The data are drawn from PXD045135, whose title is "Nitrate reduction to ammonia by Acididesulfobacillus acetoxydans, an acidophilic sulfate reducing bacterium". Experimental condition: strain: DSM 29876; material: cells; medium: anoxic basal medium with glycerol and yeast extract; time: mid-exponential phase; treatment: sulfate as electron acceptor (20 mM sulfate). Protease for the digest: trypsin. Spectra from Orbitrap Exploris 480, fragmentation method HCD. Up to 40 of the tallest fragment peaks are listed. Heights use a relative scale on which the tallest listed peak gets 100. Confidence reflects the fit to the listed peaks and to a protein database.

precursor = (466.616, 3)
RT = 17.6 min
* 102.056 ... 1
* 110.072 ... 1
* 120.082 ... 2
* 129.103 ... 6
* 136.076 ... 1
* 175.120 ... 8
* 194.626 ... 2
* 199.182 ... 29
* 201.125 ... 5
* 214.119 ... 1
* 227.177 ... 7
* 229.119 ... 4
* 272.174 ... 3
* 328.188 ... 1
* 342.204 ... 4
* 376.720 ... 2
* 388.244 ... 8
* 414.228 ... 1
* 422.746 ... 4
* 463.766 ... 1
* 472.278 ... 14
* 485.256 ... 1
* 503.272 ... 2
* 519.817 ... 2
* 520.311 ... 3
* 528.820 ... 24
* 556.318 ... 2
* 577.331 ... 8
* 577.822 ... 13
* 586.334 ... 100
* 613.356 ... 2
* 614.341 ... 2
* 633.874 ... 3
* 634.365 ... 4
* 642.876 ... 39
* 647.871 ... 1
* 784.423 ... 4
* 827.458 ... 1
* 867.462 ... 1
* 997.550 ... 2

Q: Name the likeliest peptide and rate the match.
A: LLDIVNVKDGRR (confidence 99%)

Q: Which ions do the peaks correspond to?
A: y1 at 175.120; y3 at 388.244; y3^2 at 194.626; y4 at 503.272; y7^2 at 422.746; y8^2 at 472.278; y9^2 at 528.820; y10^2 at 586.334; y11^2 at 642.876; b2 at 227.177; b3 at 342.204; y4-18 at 485.256; y5-18 at 613.356; y5-17 at 614.341; y7-17 at 827.458; y7-17^2 at 414.228; y8-17^2 at 463.766; y9-18^2 at 519.817; y9-17^2 at 520.311; y10-18^2 at 577.331; y10-17^2 at 577.822; y11-18^2 at 633.874; y11-17^2 at 634.365; a2 at 199.182; int(LD-28) at 201.125; int(VN) at 214.119; int(LD) at 229.119; int(DIV) at 328.188

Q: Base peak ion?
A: Ion: y10^2. m/z: 586.334. Corresponds to the last 10 residues (DIVNVKDGRR), charge 2+.

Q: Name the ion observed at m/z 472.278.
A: mz=472.278; ion=y8^2; description=the last 8 residues (VNVKDGRR), charge 2+

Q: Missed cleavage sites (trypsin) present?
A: The enzyme failed to cut after K8 and R11, giving a count of 2.